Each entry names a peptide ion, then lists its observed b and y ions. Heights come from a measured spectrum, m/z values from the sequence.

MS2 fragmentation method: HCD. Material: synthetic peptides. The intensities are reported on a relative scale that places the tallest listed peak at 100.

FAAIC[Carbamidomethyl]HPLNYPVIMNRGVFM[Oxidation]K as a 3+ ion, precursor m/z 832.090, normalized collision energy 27
147.1128 20 y(1)
219.1128 30 b(2)
290.1499 50 b(3)
512.7553 10 b(9)^2
563.2646 20 b(5)
594.2869 10 b(10)^2
654.3517 40 y(11)^2
700.3235 40 b(6)
867.4506 20 y(7)
897.9733 100 y(15)^2
966.5027 30 y(16)^2
998.4910 40 y(8)
1027.5267 20 b(18)^2
1046.5181 60 y(17)^2
1101.0610 20 b(19)^2
1111.5751 40 y(9)
1187.5667 40 b(10)
1307.6963 40 y(11)

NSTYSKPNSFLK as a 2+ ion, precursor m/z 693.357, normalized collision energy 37
147.1128 34 y(1)
202.0822 35 b(2)
260.1969 19 y(2)
303.1299 5 b(3)
407.2653 7 y(3)
460.7636 2 y(8)^2
494.2973 12 y(4)
608.3402 5 y(5)
705.3930 100 y(6)
778.3730 3 b(7)
833.4880 14 y(7)
920.5200 47 y(8)
1083.5834 14 y(9)
1184.6310 6 y(10)

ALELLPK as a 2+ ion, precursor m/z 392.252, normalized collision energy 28
147.1128 6 y(1)
185.1284 29 b(2)
244.1656 100 y(2)
314.1711 7 b(3)
356.7338 4 y(6)^2
357.2496 12 y(3)
427.2551 3 b(4)
470.3337 13 y(4)
599.3763 52 y(5)
712.4603 5 y(6)